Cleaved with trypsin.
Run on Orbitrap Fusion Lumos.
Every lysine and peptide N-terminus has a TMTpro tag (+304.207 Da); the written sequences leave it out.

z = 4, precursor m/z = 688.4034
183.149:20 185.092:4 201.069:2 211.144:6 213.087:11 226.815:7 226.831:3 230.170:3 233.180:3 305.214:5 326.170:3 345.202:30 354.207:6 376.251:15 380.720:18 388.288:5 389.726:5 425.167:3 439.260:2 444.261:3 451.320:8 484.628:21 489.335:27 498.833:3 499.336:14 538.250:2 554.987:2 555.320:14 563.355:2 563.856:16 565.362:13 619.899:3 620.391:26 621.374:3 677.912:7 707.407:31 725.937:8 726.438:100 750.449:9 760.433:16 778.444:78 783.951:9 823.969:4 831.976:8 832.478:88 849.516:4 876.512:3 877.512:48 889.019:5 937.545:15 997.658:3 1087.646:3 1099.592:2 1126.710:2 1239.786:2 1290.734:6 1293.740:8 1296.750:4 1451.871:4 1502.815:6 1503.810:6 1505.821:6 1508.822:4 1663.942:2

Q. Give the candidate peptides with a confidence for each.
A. ALMSAVPIPDPDLEKNK - secure, 99%

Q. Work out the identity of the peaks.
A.
451.32	y1
565.36	y2
997.66	y3
499.34	y3 2+
1126.71	y4
563.86	y4 2+
1239.79	y5
677.91	y6 2+
1451.87	y7
726.44	y7 2+
484.63	y7 3+
783.95	y8 2+
1663.94	y9
832.48	y9 2+
555.32	y9 3+
889.02	y10 2+
937.55	y11 2+
376.25	b1
489.34	b2
707.41	b4
778.44	b5
877.51	b6
1087.65	b8
823.97	y9-NH3 2+
760.43	b5-H2O
750.45	a5
849.52	a6
183.15	internal PI-CO
185.09	internal PD-CO
211.14	internal PI
213.09	internal PD
326.17	internal IPD
425.17	internal PDPD
538.25	internal PDPDL
305.21	intact tag

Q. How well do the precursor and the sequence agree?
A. Calc. m/z 688.4040, error -0.9 ppm.